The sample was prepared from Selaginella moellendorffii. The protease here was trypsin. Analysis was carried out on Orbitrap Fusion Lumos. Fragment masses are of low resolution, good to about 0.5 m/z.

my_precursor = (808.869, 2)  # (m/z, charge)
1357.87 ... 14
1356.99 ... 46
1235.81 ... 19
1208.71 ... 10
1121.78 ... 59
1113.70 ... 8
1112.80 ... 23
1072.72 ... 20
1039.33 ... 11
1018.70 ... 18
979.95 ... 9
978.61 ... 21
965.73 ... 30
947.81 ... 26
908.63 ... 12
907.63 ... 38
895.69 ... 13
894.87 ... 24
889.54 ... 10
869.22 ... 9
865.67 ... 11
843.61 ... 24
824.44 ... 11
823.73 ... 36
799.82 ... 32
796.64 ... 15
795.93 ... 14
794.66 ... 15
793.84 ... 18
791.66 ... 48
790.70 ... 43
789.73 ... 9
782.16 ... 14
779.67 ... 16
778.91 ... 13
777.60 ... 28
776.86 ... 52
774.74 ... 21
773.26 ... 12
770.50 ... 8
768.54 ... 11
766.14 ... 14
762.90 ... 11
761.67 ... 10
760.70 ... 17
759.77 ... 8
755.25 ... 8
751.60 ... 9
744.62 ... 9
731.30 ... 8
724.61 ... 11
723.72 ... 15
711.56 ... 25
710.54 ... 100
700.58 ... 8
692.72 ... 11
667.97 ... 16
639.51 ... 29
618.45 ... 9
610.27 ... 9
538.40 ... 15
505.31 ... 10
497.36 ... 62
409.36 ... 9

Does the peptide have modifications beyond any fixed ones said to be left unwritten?
Yes, the peptide bears oxidation on M2 and oxidation on M5.

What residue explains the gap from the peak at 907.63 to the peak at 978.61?
It works out to 70.98, which fits alanine (A) (residue mass 71.04).

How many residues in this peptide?
It has 14 residues.

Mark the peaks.
710.54 → y6
1356.99 → y12
907.63 → b8
823.73 → y7
799.82 → p-18(2+)
965.73 → y9
639.51 → y5
711.56 → y6 isotope
1112.80 → y10
978.61 → b9
538.40 → y4
1357.87 → y12 isotope
908.63 → b8 isotope
505.31 → b4
1208.71 → b11
889.54 → b8-18
409.36 → y3
1113.70 → y10 isotope

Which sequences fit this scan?
LM[Oxidation]DEM[Oxidation]AAIATEAYR, 0.99

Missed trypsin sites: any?
It has none.

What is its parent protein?
phosphoenolpyruvate carboxylase (SELMODRAFT_447920, D8T3J3), residues 715 to 728; it is shared, with other genes numbering 1.